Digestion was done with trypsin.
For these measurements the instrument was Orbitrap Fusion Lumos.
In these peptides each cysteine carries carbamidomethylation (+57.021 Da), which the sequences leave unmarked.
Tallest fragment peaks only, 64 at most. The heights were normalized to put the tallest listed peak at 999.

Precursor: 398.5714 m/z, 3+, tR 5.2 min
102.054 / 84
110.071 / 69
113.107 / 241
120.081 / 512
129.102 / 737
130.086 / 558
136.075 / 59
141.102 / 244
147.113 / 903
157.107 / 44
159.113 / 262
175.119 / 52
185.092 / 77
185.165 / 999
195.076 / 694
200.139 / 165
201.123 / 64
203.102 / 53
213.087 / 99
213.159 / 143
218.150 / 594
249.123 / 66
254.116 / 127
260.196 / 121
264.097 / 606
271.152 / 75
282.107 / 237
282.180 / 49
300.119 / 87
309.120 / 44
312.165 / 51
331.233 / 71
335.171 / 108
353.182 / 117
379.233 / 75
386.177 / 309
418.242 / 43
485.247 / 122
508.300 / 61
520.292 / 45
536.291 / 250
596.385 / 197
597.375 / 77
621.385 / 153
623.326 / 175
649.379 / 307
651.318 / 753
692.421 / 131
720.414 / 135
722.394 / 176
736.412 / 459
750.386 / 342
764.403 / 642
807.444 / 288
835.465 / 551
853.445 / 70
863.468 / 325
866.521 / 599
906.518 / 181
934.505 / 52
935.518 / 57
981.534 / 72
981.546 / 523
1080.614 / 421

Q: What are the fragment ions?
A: 147.113 y1 | 218.150 y2 | 331.233 y3 | 866.521 y8 | 981.546 y9 | 1080.614 y10 | 213.159 b2 | 863.468 b8 | 129.102 y1-H2O | 130.086 y1-NH3 | 200.139 y2-H2O | 201.123 y2-NH3 | 185.165 a2 | 282.180 int PAL | 379.233 int PPAL | 386.177 int DNR | 485.247 int VDNR

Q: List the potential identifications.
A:
* LVDNRPPALAK, 99%

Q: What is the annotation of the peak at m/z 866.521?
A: You are looking at y8 at m/z 866.521, which corresponds to the last 8 residues (NRPPALAK), charge 1+.